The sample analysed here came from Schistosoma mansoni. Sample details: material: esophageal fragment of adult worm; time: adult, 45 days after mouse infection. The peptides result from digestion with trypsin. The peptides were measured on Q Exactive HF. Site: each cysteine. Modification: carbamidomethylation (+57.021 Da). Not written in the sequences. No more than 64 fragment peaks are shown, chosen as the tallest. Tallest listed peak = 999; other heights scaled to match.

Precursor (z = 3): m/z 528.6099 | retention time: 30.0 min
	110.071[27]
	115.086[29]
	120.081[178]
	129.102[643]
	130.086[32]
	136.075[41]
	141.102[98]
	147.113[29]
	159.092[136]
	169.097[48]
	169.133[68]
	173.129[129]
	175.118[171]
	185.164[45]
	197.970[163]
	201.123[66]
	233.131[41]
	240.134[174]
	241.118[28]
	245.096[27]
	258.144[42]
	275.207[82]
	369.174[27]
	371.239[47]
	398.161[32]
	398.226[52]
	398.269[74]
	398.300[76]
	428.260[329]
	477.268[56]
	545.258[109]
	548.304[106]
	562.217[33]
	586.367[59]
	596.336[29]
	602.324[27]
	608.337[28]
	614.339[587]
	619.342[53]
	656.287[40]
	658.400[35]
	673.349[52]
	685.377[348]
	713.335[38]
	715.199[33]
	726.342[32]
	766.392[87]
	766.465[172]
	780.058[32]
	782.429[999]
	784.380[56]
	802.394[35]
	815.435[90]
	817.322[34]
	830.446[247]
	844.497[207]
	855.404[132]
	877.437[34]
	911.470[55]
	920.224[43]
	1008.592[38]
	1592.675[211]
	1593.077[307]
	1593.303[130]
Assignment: KESAEKEPAWGPVR
Confidence in the match: 99%
Formula: C70H110N20O22
Theoretical neutral mass: 1582.8104 Da
Intensity explained: 44%
Cleavages seen: 9 of 13
Order not shown by the fragments: K1-E2, S3-E5, P12-V13
Marked peaks:
782.429: y7
614.339: y5
685.377: y6
428.260: y4
240.134: b2-H2O
175.118: y1
159.092: imm W
545.258: b5
141.102: internal-PA-CO
784.380: b7-H2O
911.470: y8
673.349: b6
169.097: internal-PA
371.239: y3
258.144: b2
802.394: b7
241.118: b2-NH3